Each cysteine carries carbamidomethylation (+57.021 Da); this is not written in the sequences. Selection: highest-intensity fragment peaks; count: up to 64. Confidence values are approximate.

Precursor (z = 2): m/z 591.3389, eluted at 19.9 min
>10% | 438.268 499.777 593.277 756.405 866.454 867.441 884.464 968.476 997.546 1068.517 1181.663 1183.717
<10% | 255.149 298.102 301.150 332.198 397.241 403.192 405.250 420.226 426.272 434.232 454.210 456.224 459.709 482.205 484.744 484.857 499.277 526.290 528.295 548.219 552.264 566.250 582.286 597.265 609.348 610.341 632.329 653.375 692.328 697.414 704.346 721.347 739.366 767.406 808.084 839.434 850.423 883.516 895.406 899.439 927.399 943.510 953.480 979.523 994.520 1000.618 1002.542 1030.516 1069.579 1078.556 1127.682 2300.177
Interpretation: LAIQFGNYKK, probability 0.90
Mods: none
Chemical formula: C56H88N14O14
Monoisotopic mass: 1180.6604 Da
Precursor mass error: +2.4 ppm
Protein match: Biglycan (BGN, P21810)
Measured neutral mass: 1180.663 Da
Order taken from the database: L1-A2, F5-N7, Y8-K10
Assigned peaks: b4 at 426.272, y3 at 438.268, int(FGNY) at 482.205, y8²⁺ at 499.277, y6 at 756.405, y7-NH3 at 867.441, y7 at 884.464, y8 at 997.546, prec at 1181.663

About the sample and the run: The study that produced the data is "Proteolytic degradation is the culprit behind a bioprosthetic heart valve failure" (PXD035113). Species: Homo sapiens. Digestion enzyme: trypsin. Mass spectrometer used: maXis.